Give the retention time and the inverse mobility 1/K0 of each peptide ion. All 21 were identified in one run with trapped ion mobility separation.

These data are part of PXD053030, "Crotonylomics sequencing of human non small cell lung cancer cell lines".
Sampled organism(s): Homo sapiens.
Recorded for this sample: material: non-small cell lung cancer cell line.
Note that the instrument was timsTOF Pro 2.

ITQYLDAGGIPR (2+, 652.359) RT 31.2 min; 1/K0 = 0.958
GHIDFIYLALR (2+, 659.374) RT 50.6 min; 1/K0 = 0.985
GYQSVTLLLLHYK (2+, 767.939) RT 48.9 min; 1/K0 = 1.115
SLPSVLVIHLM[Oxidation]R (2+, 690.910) RT 44.8 min; 1/K0 = 1.048
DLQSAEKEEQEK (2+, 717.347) RT 8.7 min; 1/K0 = 1.032
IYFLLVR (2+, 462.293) RT 50.3 min; 1/K0 = 0.847
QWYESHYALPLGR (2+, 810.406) RT 37.3 min; 1/K0 = 1.094
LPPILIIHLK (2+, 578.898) RT 50.2 min; 1/K0 = 0.960
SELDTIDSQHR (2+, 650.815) RT 13.5 min; 1/K0 = 0.955
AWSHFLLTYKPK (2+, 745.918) RT 34.2 min; 1/K0 = 1.076
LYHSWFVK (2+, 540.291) RT 29.3 min; 1/K0 = 0.905
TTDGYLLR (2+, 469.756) RT 22.5 min; 1/K0 = 0.834
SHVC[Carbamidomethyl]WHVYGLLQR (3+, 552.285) RT 33.8 min; 1/K0 = 0.865
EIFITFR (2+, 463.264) RT 42.6 min; 1/K0 = 0.837
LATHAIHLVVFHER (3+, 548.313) RT 26.8 min; 1/K0 = 0.864
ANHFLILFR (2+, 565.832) RT 43.8 min; 1/K0 = 0.922
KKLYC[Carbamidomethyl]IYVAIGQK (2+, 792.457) RT 28.4 min; 1/K0 = 1.068
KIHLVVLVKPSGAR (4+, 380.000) RT 23.0 min; 1/K0 = 0.799
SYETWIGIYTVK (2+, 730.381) RT 48.4 min; 1/K0 = 1.019
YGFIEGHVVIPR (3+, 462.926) RT 36.6 min; 1/K0 = 0.859
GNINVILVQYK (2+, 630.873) RT 39.6 min; 1/K0 = 0.956